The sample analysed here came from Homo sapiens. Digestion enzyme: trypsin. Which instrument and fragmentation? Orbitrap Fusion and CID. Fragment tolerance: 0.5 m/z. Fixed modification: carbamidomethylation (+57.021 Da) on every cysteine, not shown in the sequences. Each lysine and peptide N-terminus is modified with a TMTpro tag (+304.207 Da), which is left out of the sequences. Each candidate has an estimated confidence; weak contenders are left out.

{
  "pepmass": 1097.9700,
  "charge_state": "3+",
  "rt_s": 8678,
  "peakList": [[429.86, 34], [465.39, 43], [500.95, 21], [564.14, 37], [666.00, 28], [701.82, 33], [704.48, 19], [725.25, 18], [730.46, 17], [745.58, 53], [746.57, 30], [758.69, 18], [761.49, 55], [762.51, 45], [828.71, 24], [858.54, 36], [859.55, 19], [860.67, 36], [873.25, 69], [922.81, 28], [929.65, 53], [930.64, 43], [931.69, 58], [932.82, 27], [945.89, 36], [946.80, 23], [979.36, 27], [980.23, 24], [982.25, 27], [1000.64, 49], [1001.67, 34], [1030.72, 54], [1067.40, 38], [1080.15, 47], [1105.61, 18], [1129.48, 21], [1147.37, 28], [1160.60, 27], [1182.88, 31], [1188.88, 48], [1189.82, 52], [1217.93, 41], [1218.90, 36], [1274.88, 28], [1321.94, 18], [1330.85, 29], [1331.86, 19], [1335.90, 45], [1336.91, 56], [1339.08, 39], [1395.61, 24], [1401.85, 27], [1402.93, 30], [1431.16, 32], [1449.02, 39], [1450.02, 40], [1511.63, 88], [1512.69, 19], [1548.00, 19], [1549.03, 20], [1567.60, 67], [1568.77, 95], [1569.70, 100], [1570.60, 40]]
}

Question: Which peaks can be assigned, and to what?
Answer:
704.48: y3+ +KPR
761.49: y4+ +G
860.67: y5+ +V
931.69: y6+ +A
1030.72: y7+ +V
1188.88: y9+ +SA
1335.90: y10+ +F
1449.02: y11+ +L
725.25: y11++
1548.00: y12+ +V
564.14: y14+++ +AA
1217.93: y23++
745.58: b4+
858.54: b5+ +L
929.65: b6+ +A
1000.64: b7+ +A
500.95: b7++
1160.60: b8+ +C
1330.85: b10+ +GL
666.00: b10++
1401.85: b11+ +A
758.69: b13++ +GG
873.25: b16++ +SAA
922.81: b17++ +V
979.36: b18++ +L
828.71: b15-H2O++
746.57: b4+ iso1
859.55: b5+ iso1
932.82: y6+ iso1
1001.67: b7+ iso1
1331.86: b10+ iso1
1450.02: y11+ iso1
1549.03: y12+ iso1

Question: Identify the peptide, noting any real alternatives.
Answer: QALQLAACGLAGGSAAVLFSAVAVGKPR
Confidence in the match: 0.99
Other contenders: -